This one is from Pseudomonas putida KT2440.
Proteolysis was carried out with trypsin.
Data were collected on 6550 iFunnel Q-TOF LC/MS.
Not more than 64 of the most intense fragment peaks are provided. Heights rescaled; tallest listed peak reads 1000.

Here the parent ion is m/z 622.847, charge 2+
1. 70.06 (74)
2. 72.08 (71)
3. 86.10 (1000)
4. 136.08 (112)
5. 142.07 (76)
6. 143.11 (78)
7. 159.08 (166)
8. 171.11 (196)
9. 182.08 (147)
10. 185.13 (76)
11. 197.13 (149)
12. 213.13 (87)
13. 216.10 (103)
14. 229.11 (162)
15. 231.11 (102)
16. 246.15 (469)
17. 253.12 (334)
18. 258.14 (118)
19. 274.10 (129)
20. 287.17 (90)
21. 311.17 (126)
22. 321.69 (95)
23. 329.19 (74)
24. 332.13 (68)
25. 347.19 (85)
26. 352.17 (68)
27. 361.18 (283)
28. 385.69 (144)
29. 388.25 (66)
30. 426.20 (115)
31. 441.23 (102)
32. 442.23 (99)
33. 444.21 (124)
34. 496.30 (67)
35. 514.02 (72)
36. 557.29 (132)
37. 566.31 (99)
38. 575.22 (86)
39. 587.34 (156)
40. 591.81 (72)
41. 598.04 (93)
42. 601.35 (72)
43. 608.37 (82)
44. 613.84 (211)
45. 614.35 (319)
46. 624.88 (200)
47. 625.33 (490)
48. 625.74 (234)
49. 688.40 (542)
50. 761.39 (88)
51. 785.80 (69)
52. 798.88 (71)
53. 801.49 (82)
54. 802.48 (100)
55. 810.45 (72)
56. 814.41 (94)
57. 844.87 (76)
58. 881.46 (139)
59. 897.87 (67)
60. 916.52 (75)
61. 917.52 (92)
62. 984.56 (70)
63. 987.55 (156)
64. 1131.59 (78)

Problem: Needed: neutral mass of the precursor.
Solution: 1243.679 Da; that is (m/z − 1.00728) times 2.

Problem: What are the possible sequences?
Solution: LGSADLTLIDAR (0.90)

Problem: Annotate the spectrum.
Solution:
  86.10 immonium L/I
  171.11 b2
  246.15 y2
  258.14 b3
  274.10 int SAD
  311.17 b4-H2O
  361.18 y3
  426.20 b5-H2O
  444.21 b5
  557.29 b6
  566.31 y11++
  587.34 y5
  613.84 precursor-H2O++
  688.40 y6
  801.49 y7
  916.52 y8
  987.55 y9
  1131.59 y11

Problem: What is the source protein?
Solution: 3-mercaptopyruvate sulfurtransferase (sseA, Q88CR2), residues 167 to 178.

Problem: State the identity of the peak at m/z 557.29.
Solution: The m/z 557.29 peak is b6, meaning the first 6 residues (LGSADL), charge 1+.